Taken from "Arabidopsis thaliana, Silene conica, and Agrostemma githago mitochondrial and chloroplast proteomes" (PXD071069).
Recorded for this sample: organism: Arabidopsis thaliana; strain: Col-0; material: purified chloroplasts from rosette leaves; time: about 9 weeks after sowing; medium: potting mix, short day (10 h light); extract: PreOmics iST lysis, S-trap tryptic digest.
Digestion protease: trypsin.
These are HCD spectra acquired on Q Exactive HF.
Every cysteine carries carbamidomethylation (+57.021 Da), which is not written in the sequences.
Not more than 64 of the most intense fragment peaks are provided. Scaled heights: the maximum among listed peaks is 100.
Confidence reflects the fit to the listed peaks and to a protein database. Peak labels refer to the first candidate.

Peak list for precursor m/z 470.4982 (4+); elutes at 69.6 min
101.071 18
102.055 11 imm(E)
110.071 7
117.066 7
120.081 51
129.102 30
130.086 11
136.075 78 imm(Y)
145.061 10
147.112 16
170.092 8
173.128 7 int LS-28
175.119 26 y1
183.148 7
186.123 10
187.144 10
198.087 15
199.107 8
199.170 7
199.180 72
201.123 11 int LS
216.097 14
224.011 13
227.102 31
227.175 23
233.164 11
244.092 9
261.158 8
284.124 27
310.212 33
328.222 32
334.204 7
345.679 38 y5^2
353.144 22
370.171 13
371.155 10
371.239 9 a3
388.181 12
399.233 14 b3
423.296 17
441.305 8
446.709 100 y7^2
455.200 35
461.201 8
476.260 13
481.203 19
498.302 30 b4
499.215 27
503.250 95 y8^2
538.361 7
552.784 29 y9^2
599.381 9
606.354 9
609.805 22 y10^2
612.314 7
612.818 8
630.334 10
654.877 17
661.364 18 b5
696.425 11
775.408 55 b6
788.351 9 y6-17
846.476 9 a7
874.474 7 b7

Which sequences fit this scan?
LREVYNVLSDEETRR
ID confidence: 99%

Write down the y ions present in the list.
y1, y5, y7, y8, y9 and y10.

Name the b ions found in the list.
b3, b4, b5, b6 and b7.